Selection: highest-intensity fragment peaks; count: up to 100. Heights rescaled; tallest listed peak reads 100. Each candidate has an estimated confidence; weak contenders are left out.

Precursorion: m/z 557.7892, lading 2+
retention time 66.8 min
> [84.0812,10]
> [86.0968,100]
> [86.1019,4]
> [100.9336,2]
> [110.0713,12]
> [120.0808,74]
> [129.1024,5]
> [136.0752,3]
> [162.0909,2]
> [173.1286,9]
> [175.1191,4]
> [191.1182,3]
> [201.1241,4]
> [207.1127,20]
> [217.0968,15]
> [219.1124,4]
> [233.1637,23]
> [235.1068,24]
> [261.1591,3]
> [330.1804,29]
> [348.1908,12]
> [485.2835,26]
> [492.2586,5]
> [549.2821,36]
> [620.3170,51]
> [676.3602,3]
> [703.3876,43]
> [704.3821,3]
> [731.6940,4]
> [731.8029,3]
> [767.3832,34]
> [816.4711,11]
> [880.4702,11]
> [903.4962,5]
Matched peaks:
175.1191 y1
492.2586 y4
549.2821 y5
620.3170 y6
767.3832 y7
880.4702 y8
235.1068 b2
348.1908 b3
485.2835 y5-CH4SO
703.3876 y7-CH4SO
816.4711 y8-CH4SO
903.4962 y9-CH4SO
217.0968 b2-H2O
330.1804 b3-H2O
207.1127 a2
173.1286 internal SL-CO
191.1182 internal FA-CO
201.1241 internal SL
219.1124 internal FA
233.1637 internal LF-CO
261.1591 internal LF
86.0968 L/I immonium
120.0808 F immonium
Putative peptide: FSLFAGGM(+15.99)LR (confident, 99%)
Molecular formula: C51H79N13O13S; Calculated monoisotopic mass: 1113.5641 Da; Precursor mass error: -0.2 ppm; Matched intensity: 91%; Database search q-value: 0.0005; Taxon: Mus musculus; Precursor neutral mass: 1113.564 Da; Stretches of unproven order: F1-S2, G7-L9

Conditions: Taxon: Mus musculus. The study profiles protein ubiquitination in mouse macrophages polarized by different stimuli. Macrophages treated with PBS (control), LPS (pro-inflammatory) or IL-4 (alternative stimulation) were subjected to ubiquitin-remnant (K-ε-GG) peptide enrichment and label-free LC-MS/MS, one run per condition. The sample: material: macrophages; treatment: vehicle (PBS); extract: K-ε-GG ubiquitin remnant peptide enrichment. Enzyme used for proteolysis: trypsin. Instrument: Q Exactive, HCD.